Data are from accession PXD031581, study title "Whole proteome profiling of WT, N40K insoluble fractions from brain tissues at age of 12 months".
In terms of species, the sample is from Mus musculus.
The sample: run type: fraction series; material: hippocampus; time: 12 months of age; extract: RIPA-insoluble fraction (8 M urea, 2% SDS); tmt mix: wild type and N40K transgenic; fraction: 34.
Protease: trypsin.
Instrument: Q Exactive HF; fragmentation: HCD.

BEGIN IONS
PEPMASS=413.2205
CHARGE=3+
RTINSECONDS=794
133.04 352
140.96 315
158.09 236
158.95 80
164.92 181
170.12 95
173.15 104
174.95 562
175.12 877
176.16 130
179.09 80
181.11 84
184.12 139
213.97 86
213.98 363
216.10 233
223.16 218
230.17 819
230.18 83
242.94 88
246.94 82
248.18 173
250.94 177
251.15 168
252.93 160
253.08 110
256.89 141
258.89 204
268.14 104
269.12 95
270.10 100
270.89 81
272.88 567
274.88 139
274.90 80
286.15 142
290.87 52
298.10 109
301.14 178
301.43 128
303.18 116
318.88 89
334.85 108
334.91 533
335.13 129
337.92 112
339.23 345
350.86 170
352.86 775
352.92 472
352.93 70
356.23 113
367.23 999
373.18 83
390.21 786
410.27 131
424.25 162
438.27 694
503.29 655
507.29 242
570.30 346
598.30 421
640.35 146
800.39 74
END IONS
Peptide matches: {"[TMT6plex]-HAC[Carbamidomethyl]HLSQR": "almost certain, 99%"}
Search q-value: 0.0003
From protein: Pyridoxal-dependent decarboxylase domain-containing protein 1 (Pdxdc1, Q99K01)
Location: 359-366
Species: Mus musculus
Residues the ladder does not order: none
Peaks accounted for:
133.04: imm C(cam)
158.09: y1-NH3
175.12: y1
184.12: b1(2+)
230.17: tag ion
286.15: y2-NH3
303.18: y2
339.23: a1
367.23: b1
373.18: y3-NH3
390.21: y3
410.27: a2
438.27: b2
503.29: y4
570.30: a3
598.30: b3
640.35: y5
800.39: y6